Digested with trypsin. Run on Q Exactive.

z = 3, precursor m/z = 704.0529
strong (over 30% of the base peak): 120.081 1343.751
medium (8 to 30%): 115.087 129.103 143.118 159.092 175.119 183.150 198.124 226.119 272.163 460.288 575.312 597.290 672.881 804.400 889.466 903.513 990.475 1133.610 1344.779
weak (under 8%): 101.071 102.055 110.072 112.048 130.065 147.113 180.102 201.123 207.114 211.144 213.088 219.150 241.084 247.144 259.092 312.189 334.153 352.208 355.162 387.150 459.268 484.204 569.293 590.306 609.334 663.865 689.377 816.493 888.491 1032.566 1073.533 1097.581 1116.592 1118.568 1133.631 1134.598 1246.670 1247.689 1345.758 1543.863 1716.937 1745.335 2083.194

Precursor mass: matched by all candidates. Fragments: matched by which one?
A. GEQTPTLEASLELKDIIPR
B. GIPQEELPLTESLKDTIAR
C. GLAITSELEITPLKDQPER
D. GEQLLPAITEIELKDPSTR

Candidate B: GIPQEELPLTESLKDTIAR. Count the b and y ions that match: 1 for A, 9 for B, 1 for C and 1 for D.

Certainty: confident
What each peak is: 101.071 immonium Q | 102.055 immonium E | 143.118 a2 | 175.119 y1 | 312.189 internal PLT | 352.208 y6^2 | 355.162 internal PQE | 387.150 internal QEE | 460.288 y4 | 484.204 internal PQEE | 575.312 y5 | 597.290 internal PQEEL | 663.865 y12-NH3^2 | 816.493 y7 | 903.513 y8 | 1032.566 y9 | 1116.592 y10-NH3 | 1133.610 y10 | 1343.751 y12